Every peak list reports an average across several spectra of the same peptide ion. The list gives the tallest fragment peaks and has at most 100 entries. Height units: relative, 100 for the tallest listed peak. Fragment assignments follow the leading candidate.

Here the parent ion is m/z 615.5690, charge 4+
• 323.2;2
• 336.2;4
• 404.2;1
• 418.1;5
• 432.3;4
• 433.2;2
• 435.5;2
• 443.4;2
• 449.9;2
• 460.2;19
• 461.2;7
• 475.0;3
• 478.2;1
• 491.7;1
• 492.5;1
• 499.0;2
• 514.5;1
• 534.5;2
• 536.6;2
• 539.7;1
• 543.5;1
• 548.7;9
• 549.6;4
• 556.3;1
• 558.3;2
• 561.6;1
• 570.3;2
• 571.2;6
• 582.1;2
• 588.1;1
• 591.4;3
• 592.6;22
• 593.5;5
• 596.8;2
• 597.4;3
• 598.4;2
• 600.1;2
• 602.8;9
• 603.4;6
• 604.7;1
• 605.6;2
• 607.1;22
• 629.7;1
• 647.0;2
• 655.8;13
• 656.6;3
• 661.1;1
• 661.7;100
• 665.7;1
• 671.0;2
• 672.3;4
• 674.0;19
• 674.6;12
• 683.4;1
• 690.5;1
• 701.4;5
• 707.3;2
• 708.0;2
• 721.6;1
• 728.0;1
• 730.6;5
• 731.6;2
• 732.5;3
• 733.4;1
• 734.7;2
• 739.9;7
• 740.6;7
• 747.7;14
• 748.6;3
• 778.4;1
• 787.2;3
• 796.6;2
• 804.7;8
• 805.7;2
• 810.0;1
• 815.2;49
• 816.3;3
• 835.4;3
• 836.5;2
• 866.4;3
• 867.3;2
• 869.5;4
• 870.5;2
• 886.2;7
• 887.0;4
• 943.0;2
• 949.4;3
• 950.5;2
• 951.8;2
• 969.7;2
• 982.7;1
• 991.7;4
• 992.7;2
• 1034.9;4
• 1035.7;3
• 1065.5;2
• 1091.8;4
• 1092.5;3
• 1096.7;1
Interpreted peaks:
- 323.2: b3-H2O
- 460.2: b4-H2O
- 548.7: y9 2+ or b9-H2O 2+
- 592.6: y10 2+
- 661.7: y16 3+
- 674.0: y11 2+
- 732.5: y6
- 733.4: y6 13C
- 747.7: y12 2+
- 869.5: y7
- 870.5: y7 13C
- 943.0: y15 2+
- 991.7: y16 2+
Sequences that fit:
- QIVHPNYNFYSNLHDIMLLK (secure)
Modified residues: none; Calculated mass: 2458.2467 Da; Intensity explained: 39%; Bonds covered: 7 of 19; Source protein: Mast cell protease 1 (Mcpt1, P09650); Position in protein: 95-114; Species: Rattus norvegicus

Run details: The sample was obtained from Rattus norvegicus. MS2 fragmentation method: CID. Fragments were measured at unit resolution, so match them within 0.5 m/z.